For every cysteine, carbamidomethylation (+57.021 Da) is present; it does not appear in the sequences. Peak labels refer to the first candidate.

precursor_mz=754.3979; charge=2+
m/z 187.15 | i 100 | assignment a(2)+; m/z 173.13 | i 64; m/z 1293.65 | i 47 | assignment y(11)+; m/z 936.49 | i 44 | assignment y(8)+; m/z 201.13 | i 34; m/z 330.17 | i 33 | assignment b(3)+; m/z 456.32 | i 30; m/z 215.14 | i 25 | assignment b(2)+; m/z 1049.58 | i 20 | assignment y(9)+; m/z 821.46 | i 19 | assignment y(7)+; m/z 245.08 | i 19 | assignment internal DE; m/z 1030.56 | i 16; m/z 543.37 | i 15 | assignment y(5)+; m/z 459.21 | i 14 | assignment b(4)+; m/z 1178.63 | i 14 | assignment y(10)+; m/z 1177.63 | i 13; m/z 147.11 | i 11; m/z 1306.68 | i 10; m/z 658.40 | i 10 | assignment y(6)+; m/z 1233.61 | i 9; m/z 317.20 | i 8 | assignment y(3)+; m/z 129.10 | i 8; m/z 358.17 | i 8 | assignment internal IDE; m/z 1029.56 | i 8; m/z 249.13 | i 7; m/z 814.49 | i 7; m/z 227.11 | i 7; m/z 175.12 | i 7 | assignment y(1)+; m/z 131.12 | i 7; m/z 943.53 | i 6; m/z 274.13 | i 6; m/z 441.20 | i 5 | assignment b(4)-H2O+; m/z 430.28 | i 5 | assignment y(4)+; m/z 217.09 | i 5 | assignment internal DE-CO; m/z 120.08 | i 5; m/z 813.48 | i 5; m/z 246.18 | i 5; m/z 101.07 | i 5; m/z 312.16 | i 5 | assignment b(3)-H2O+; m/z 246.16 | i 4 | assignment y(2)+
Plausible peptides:
  TIDEIDYDLLAAR 0.99
Mods: none
Precursor mass error: +16.3 ppm
Share of listed intensity explained: 61%
Cleavages seen: 11 of 12
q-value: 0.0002
Species: Carnobacterium divergens
Precursor neutral mass: 1506.781 Da

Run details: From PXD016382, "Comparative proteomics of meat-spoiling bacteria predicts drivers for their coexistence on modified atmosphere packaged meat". Sample conditions: material: bacterial cells; medium: meat simulation medium; time: exponential growth phase. Digestion was done with trypsin. The mass spectrometer used was Q Exactive HF-X, with HCD as the fragmentation method.